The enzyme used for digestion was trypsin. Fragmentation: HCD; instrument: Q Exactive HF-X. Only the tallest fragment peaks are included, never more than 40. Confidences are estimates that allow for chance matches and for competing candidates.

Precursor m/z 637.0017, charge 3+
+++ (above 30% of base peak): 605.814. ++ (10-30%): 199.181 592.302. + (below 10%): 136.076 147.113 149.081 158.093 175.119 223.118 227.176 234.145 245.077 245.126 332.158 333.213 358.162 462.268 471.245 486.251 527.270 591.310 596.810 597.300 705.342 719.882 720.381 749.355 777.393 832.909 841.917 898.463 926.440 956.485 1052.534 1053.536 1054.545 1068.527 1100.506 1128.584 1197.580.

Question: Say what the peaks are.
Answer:
147.113,y1 +K
234.145,y2 +S
333.213,y3 +V
1068.527,y9
1197.580,y10 +E
719.882,y12^2+ +IK
777.393,y13^2+ +D
841.917,y14^2+ +E
898.463,y15^2+ +I
227.176,b2 +II
471.245,b4 +ED
832.909,y14-H2O^2+
199.181,a2
358.162,internal IED
136.076,imm Y
720.381,y12^2+ isotope

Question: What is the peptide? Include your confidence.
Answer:
1. IIEDIKEENKNSYVSK - 0.99